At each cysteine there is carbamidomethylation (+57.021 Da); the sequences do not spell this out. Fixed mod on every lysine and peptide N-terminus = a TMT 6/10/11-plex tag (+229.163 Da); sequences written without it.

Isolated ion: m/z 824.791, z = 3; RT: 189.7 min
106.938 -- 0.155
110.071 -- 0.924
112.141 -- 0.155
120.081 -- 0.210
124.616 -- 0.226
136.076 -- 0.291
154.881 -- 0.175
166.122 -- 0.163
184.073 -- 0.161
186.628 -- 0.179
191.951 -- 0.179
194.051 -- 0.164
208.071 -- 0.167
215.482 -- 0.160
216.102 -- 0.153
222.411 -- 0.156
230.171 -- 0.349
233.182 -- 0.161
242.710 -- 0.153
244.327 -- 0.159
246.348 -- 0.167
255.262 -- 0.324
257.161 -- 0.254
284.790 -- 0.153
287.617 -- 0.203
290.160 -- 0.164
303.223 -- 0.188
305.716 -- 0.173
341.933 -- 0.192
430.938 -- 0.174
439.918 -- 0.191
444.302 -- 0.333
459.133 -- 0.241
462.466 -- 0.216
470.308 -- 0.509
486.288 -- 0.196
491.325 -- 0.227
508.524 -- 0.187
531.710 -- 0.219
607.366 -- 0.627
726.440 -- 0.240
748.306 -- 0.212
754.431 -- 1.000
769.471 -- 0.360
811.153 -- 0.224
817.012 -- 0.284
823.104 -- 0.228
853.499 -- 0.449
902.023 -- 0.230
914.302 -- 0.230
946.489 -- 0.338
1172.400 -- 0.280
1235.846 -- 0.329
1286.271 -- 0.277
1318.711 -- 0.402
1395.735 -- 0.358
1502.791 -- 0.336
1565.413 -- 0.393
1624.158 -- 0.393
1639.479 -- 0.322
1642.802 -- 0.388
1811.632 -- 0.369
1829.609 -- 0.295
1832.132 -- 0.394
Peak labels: y4 470.308, y6 769.471, b2 444.302, b3 607.366, b4 754.431, b5 853.499, y2-NH3 257.161, a1 303.223, a4 726.440, imm H 110.071, imm F 120.081, imm Y 136.076, cleaved tag 230.171
Putative peptide: TLYFVQDELDLHWIPVVR, very likely
Chemical formula: C115[13C]4H179N26[15N]O30
Matched intensity: 32%
Bonds covered: 6 of 17
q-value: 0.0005
From protein: phosphoglycerate mutase (2,3-diphosphoglycerate-dependent) (MGAL_10B040287, A0A8B6FA55)
Observed mass: 2471.351 Da
Stretches of unproven order: T1-L2, Q6-H12, W13-I14, P15-R18

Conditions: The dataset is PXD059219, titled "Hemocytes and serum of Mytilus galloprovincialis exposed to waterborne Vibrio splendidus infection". Sample species: Mytilus galloprovincialis. Recorded for this sample: run type: fraction series; material: hemocytes; tmt mix: 5 control and 5 Vibrio splendidus infected pools; fraction: high pH fraction 6. The protease here was trypsin. Run on LTQ Orbitrap Elite.